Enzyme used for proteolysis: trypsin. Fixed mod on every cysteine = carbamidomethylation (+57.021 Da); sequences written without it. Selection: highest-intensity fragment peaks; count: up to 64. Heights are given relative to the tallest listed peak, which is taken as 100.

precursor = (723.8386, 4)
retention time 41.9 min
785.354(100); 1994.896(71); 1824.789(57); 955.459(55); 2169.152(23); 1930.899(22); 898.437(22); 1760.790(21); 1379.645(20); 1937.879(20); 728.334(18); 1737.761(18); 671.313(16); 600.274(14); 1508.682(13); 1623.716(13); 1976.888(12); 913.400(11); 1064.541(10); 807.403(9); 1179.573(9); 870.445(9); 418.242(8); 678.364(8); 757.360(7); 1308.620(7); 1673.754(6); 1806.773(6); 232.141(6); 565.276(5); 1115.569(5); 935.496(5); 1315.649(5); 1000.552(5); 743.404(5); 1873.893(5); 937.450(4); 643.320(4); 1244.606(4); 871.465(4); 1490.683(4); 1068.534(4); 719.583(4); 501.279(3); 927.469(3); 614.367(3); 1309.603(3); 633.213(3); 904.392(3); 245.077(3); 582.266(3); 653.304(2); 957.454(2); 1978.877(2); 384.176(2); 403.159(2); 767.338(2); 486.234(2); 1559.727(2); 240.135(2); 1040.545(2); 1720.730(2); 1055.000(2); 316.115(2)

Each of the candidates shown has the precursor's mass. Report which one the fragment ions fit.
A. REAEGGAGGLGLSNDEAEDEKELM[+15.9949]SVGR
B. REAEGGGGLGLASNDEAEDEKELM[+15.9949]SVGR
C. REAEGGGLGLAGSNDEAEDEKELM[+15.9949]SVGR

A fits best. Count the b and y ions that match: 24 for A, 18 for B and 18 for C.

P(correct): 0.99
What each peak is: 232.141 [y2]; 418.242 [y4]; 565.276 [y5]; 678.364 [y6]; 807.403 [y7]; 935.496 [y8]; 1064.541 [y9]; 1179.573 [y10]; 1308.620 [y11]; 1379.645 [y12]; 1508.682 [y13]; 1623.716 [y14]; 1737.761 [y15]; 1824.789 [y16]; 1937.879 [y17]; 1994.896 [y18]; 486.234 [b4]; 600.274 [b6]; 671.313 [b7]; 728.334 [b8]; 785.354 [b9]; 898.437 [b10]; 955.459 [b11]; 1068.534 [b12]; 501.279 [y5-CH4SO]; 743.404 [y7-CH4SO]; 1115.569 [y10-CH4SO]; 1244.606 [y11-CH4SO]; 1315.649 [y12-CH4SO]; 1490.683 [y13-H2O]; 1559.727 [y14-CH4SO]; 1673.754 [y15-CH4SO]; 1720.730 [y15-NH3]; 1760.790 [y16-CH4SO]; 1806.773 [y16-H2O]; 904.392 [y16-NH3++]; 1930.899 [y18-CH4SO]; 1976.888 [y18-H2O]; 582.266 [b6-H2O]; 653.304 [b7-H2O]; 767.338 [b9-H2O]; 384.176 [b9-H2O++]; 937.450 [b11-H2O]; 643.320 [a7]; 757.360 [a9]; 870.445 [a10]; 927.469 [a11]; 1040.545 [a12]; 719.583 [parent-NH3++++]; 245.077 [internal DE]; 316.115 [internal DEA]